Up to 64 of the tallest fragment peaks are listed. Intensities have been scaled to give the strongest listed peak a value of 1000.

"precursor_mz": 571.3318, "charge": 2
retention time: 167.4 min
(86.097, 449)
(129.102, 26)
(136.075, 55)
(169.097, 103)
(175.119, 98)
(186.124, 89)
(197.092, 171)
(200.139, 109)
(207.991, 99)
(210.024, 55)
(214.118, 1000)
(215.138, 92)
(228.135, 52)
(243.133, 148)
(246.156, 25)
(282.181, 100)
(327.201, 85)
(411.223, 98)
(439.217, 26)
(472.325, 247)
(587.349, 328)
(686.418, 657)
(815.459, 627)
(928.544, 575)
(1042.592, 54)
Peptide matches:
1. VNLEVDLLAR (0.70)
2. VNLEVDLIAR (0.25)
Ions assigned for the leading candidate: y1 (175.119), y2 (246.156), y4 (472.325), y5 (587.349), y6 (686.418), y7 (815.459), y8 (928.544), y9 (1042.592), b2 (214.118), b3 (327.201), b2-NH3 (197.092), b4-NH3 (439.217), a2 (186.124), int NL-CO (200.139), int LE-CO (215.138), int NL (228.135), int LE (243.133), imm(L/I) (86.097)

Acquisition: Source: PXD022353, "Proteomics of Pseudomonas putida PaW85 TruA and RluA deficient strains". Sampled organism(s): Pseudomonas putida KT2440. Proteolysis was carried out with trypsin. Spectra from LTQ Orbitrap XL.